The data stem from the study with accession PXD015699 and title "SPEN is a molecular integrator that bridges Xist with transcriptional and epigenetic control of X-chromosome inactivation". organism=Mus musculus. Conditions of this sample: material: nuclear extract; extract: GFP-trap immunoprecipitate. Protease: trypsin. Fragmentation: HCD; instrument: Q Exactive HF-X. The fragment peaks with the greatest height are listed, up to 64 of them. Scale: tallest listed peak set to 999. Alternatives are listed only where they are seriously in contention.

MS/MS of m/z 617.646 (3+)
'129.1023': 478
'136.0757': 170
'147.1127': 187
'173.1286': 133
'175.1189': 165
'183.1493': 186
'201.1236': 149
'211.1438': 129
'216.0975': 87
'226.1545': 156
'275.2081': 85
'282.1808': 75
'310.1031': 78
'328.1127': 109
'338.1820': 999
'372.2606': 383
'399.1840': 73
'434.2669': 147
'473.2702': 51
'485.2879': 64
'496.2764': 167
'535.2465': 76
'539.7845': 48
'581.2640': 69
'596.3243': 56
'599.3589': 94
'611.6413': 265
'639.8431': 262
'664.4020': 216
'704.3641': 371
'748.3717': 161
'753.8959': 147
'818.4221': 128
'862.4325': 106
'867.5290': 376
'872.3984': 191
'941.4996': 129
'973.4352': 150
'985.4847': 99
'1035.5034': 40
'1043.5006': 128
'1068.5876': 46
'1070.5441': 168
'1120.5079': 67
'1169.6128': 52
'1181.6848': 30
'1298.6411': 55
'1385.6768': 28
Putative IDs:
#1 QSEVESIQEVLRDYR	99%
PTMs: none
Formula: C78H127N23O29
Monoisotopic mass: 1849.9170 Da
Explained intensity: 39%
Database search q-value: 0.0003
Protein match: Microtubule-actin cross-linking factor 1, isoforms 1/2/3/4 (Macf1, Q9QXZ0)
Organism: Mus musculus
Measured neutral mass: 1849.916 Da
Residues whose order the peaks leave open: Q1-S2, Q8-D13
Assignments: y2 (338.1820); y11++ (704.3641); prec-H2O+++ (611.6413); y10++ (639.8431); immonium Y (136.0757); y1 (175.1189); b13-H2O++ (748.3717); y12++ (753.8959); y13++ (818.4221); b3-NH3 (328.1127); b2 (216.0975); y9++ (596.3243); y8++ (539.7845)
Looks chimeric with: APM(ox)GPLTMGLPLAVDPKK, charge 3, m/z 618.01; its peaks: y1 (147.1127); y2 (275.2081); y3 (372.2606); y8 (867.5290); b9 (872.3984); b10 (985.4847)